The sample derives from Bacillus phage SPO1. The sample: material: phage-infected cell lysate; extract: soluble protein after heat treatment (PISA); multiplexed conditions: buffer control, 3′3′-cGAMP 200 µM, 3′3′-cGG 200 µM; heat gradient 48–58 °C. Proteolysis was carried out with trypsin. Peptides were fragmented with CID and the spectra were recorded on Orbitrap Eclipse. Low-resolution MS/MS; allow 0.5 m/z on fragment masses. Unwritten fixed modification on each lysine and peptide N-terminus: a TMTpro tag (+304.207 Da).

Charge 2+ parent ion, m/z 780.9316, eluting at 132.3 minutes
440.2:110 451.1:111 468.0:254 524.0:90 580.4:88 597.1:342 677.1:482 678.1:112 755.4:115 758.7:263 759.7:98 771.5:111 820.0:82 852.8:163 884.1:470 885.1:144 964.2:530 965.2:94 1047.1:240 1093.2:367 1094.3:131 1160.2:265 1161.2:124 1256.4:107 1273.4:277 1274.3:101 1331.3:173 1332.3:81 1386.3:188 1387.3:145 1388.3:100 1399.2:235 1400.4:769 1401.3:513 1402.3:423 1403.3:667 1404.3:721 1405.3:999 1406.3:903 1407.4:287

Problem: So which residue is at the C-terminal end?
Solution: That is arginine (R).

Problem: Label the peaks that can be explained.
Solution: 468.0 is b1, 597.1 is b2, 677.1 is y5, 678.1 is y5+i, 771.5 is precursor-H2O²⁺, 884.1 is b5, 885.1 is b5+i, 964.2 is y8, 965.2 is y8+i, 1047.1 is b6, 1093.2 is y9, 1094.3 is y9+i, 1160.2 is b7, 1161.2 is b7+i, 1273.4 is b8, 1274.3 is b8+i, 1386.3 is b9, 1387.3 is b9+i

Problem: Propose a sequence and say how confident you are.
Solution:
- YEGTEYLILR	very strong, 99%

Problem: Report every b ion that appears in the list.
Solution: b1, b2, b5, b6, b7, b8 and b9.

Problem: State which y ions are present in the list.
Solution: y5, y8 and y9.